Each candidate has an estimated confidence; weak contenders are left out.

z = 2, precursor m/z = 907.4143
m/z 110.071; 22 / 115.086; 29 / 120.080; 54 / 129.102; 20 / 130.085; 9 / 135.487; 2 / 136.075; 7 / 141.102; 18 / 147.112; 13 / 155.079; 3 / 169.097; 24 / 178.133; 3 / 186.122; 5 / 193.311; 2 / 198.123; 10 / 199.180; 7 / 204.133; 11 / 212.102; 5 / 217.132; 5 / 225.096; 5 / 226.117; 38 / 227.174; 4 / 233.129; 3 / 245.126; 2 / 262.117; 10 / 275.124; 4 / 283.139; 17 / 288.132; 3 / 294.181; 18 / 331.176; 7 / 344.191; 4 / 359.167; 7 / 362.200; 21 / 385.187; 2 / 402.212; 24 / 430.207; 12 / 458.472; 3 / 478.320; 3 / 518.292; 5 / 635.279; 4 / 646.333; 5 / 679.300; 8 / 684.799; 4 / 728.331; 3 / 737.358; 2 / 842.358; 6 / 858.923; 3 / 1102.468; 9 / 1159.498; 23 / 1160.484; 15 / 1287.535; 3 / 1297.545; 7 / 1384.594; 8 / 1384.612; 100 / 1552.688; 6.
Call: no confident match

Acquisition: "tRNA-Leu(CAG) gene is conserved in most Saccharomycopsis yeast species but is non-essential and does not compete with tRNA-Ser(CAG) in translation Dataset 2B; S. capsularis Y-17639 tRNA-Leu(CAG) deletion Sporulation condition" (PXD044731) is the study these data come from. organism=Saccharomycopsis capsularis. Conditions of this sample: strain: NRRL Y-17639; genotype: tRNA-Leu(CAG) deletion; material: cells; treatment: sporulation condition; medium: YM agar; time: 24 days at 25 °C. enzyme=trypsin. Data were collected on Q Exactive. Multiply charged fragments may be listed at their singly charged m/z, since the data were charge-deconvoluted.